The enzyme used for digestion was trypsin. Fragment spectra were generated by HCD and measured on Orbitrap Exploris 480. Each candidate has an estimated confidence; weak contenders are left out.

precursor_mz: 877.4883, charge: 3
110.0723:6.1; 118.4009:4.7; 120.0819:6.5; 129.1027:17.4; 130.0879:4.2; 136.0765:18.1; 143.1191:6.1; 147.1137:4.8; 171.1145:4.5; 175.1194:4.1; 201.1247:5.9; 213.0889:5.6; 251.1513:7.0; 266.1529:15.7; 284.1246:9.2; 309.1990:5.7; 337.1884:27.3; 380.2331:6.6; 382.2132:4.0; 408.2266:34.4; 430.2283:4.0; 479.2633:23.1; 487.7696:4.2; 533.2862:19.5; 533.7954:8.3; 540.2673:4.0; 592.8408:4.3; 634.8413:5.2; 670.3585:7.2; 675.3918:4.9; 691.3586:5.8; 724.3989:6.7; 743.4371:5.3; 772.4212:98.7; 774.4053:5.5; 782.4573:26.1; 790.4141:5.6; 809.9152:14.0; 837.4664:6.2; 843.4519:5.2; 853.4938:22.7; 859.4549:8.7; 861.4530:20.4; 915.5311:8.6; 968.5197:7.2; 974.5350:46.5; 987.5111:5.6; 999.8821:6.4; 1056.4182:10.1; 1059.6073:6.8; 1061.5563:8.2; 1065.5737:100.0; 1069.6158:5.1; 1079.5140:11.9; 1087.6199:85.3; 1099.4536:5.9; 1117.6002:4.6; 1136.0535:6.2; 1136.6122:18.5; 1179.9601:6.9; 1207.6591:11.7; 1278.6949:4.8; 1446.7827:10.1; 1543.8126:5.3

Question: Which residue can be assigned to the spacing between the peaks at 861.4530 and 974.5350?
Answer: The spacing of 113.0820 matches leucine or isoleucine (L/I), whose residue mass is 113.0841.

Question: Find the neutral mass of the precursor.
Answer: Neutral mass = 3 × (m/z − 1.00728) = 2629.443 Da.

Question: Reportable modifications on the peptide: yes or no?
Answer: No, nothing to report.

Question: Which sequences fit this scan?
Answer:
- IHPVDLDALLPPAAAAPDAPALTQPR (0.99)

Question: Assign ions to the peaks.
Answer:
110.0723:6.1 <Imm-H>; 118.4009:4.7 <n/a>; 120.0819:6.5 <n/a>; 129.1027:17.4 <n/a>; 130.0879:4.2 <n/a>; 136.0765:18.1 <n/a>; 143.1191:6.1 <n/a>; 147.1137:4.8 <n/a>; 171.1145:4.5 <n/a>; 175.1194:4.1 <y1>; 201.1247:5.9 <n/a>; 213.0889:5.6 <int PD>; 251.1513:7.0 <b2>; 266.1529:15.7 <int PPA>; 284.1246:9.2 <int APD>; 309.1990:5.7 <n/a>; 337.1884:27.3 <int PPAA>; 380.2331:6.6 <n/a>; 382.2132:4.0 <int PAAAA>; 408.2266:34.4 <int PPAAA>; 430.2283:4.0 <n/a>; 479.2633:23.1 <int PPAAAA>; 487.7696:4.2 <b9^2>; 533.2862:19.5 <y10^2>; 533.7954:8.3 <n/a>; 540.2673:4.0 <int PVDLD>; 592.8408:4.3 <b11^2>; 634.8413:5.2 <n/a>; 670.3585:7.2 <n/a>; 675.3918:4.9 <b6>; 691.3586:5.8 <n/a>; 724.3989:6.7 <n/a>; 743.4371:5.3 <n/a>; 772.4212:98.7 <y16^2>; 774.4053:5.5 <n/a>; 782.4573:26.1 <y7>; 790.4141:5.6 <b7>; 809.9152:14.0 <n/a>; 837.4664:6.2 <n/a>; 843.4519:5.2 <n/a>; 853.4938:22.7 <y8>; 859.4549:8.7 <n/a>; 861.4530:20.4 <b8>; 915.5311:8.6 <n/a>; 968.5197:7.2 <y9>; 974.5350:46.5 <b9>; 987.5111:5.6 <n/a>; 999.8821:6.4 <n/a>; 1056.4182:10.1 <n/a>; 1059.6073:6.8 <n/a>; 1061.5563:8.2 <n/a>; 1065.5737:100.0 <y10>; 1069.6158:5.1 <b10-H2O>; 1079.5140:11.9 <n/a>; 1087.6199:85.3 <b10>; 1099.4536:5.9 <n/a>; 1117.6002:4.6 <n/a>; 1136.0535:6.2 <n/a>; 1136.6122:18.5 <y11>; 1179.9601:6.9 <n/a>; 1207.6591:11.7 <y12>; 1278.6949:4.8 <y13>; 1446.7827:10.1 <y15>; 1543.8126:5.3 <n/a>

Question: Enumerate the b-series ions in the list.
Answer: b2, b6, b7, b8, b9, b10 and b11.

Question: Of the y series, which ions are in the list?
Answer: y1, y7, y8, y9, y10, y11, y12, y13, y15 and y16.

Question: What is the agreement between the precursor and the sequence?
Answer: Expected m/z 877.4815; deviation +7.7 ppm.